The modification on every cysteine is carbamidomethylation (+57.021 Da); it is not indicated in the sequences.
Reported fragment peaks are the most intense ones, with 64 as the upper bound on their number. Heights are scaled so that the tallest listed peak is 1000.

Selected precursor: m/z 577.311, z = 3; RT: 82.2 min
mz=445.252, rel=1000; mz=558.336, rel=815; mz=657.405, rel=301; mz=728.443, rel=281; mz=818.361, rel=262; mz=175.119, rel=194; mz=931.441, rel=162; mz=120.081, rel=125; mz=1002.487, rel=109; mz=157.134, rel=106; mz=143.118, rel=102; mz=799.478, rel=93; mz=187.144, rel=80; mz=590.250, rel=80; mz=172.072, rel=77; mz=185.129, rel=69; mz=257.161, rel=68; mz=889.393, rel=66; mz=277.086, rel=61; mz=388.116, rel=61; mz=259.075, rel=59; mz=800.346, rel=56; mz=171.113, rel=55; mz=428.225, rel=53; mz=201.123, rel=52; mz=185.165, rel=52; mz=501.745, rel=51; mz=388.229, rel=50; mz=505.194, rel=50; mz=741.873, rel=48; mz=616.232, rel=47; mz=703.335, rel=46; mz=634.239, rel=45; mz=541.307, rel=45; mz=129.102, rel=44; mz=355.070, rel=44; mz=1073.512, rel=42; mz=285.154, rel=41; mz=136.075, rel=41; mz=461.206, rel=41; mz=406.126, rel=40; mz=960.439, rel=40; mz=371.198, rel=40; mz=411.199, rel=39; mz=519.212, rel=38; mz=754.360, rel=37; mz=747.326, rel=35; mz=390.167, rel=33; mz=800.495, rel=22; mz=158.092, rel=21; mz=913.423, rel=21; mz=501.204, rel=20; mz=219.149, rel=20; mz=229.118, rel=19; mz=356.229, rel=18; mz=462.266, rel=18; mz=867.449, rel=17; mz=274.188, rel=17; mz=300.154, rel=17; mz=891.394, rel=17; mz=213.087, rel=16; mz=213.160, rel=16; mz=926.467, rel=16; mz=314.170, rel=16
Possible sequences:
- AIEM(+15.99)ELDLAAVLGNVR | almost certain, 99%
Modifications: oxidation on M4 | Share of listed intensity explained: 84% | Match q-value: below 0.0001 | Protein match: Peroxiredoxin-5 (DPMN_086553, A0A9D4KR41) | Protein's organism: Dreissena polymorpha
Fragment assignments:
* 143.118 = int AV-CO
* 157.134 = a2
* 158.092 = y1-NH3
* 171.113 = int AV
* 172.072 = int GN
* 175.119 = y1
* 185.129 = b2
* 185.165 = int VL-CO
* 201.123 = int LD-CO
* 213.160 = int VL
* 229.118 = int LD
* 257.161 = y2-NH3
* 259.075 = int EM(+15.99)-H2O
* 274.188 = y2
* 277.086 = int EM(+15.99)
* 285.154 = int LGN
* 300.154 = int DLA
* 314.170 = b3
* 388.116 = int EM(+15.99)E-H2O
* 388.229 = y3
* 390.167 = int IEM(+15.99)
* 406.126 = int EM(+15.99)E
* 428.225 = y4-NH3
* 445.252 = y4
* 461.206 = b4
* 505.194 = int M(+15.99)ELD
* 519.212 = int IEM(+15.99)E
* 541.307 = y5-NH3
* 558.336 = y5
* 590.250 = b5
* 657.405 = y6
* 703.335 = b6
* 728.443 = y7
* 754.360 = b7-CH4SO
* 799.478 = y8
* 800.346 = b7-H2O
* 818.361 = b7
* 867.449 = b8-CH4SO
* 931.441 = b8
* 1002.487 = b9
* 1073.512 = b10

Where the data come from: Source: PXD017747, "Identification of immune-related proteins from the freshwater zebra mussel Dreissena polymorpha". Sample from Dreissena polymorpha. Hemolymph centrifuged into hemocytes (Tri-reagent extraction) and plasma (acetone precipitation); short SDS-PAGE migration, single band, trypsin digestion; nanoLC C18 90 min gradient, Q Exactive HF data-dependent Top20, spectral counting. The digest was prepared with trypsin. The mass spectrometer used for acquisition was Q Exactive HF.